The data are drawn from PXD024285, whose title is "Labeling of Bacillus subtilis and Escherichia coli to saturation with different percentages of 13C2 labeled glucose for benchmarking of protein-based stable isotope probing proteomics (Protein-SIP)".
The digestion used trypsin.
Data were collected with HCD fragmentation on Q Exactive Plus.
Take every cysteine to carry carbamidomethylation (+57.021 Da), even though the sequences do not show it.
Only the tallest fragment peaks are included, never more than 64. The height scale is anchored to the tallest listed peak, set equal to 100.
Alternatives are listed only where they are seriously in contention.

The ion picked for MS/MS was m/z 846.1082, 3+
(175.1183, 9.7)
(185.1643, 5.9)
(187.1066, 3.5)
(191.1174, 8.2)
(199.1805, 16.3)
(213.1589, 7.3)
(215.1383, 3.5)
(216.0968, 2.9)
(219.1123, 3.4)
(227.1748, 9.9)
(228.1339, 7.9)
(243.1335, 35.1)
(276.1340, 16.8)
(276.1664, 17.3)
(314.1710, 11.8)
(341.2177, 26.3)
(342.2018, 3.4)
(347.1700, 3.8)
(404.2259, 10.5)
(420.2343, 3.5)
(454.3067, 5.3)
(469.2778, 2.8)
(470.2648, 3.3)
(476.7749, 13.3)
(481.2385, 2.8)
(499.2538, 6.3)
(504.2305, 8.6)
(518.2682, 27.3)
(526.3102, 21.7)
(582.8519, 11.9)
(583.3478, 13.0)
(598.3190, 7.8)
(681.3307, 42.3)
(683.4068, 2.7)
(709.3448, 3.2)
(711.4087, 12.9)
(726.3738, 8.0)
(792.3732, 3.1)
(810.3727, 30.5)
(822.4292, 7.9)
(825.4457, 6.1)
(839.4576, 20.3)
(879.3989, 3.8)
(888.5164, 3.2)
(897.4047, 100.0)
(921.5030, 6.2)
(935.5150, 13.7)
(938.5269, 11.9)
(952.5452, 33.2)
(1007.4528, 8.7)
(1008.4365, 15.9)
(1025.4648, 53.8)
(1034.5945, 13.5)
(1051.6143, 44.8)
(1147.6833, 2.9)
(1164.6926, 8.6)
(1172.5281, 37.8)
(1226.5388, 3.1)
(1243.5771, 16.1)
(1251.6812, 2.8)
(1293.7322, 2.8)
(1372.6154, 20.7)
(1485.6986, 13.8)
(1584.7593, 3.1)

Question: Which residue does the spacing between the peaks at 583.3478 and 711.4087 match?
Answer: Measured gap 128.0609 versus residue mass 128.0586: a match to glutamine (Q).

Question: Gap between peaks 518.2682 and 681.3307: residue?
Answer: gap=163.0625; residue=tyrosine (Y); residue mass=163.0633

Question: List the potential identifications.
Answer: ILNLEQQLVLEAFQSEYNQTR 0.99

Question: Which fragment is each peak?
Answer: y1 175.1183 | internal LV-CO 185.1643 | internal AF-CO 191.1174 | a2 199.1805 | internal LV 213.1589 | internal LE-CO 215.1383 | internal QS 216.0968 | internal AF 219.1123 | b2 227.1748 | internal LN 228.1339 | internal LE 243.1335 | internal FQ 276.1340 | y2 276.1664 | internal LEA 314.1710 | b3 341.2177 | internal VLE 342.2018 | internal AFQ 347.1700 | y3 404.2259 | b4 454.3067 | internal QQLV 469.2778 | internal LEQQ 499.2538 | y8-H2O++ 504.2305 | y4 518.2682 | b5 583.3478 | y5 681.3307 | a6 683.4068 | b6 711.4087 | y6-H2O 792.3732 | y6 810.3727 | b7-NH3 822.4292 | b7 839.4576 | y7-H2O 879.3989 | y7 897.4047 | b8-NH3 935.5150 | b8 952.5452 | y8-H2O 1007.4528 | y8-NH3 1008.4365 | y8 1025.4648 | b9-NH3 1034.5945 | b9 1051.6143 | b10-NH3 1147.6833 | b10 1164.6926 | y9 1172.5281 | y10-NH3 1226.5388 | y10 1243.5771 | b11 1293.7322 | y11 1372.6154 | y12 1485.6986 | y13 1584.7593

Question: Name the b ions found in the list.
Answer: b2, b3, b4, b5, b6, b7, b8, b9, b10 and b11.

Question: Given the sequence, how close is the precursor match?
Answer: The expected m/z is 846.1062, making the error +2.3 ppm.

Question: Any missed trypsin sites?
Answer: Zero.

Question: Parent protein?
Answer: Heme-based aerotactic transducer HemAT (hemAT, O07621, Bacillus subtilis), residues 168 to 188.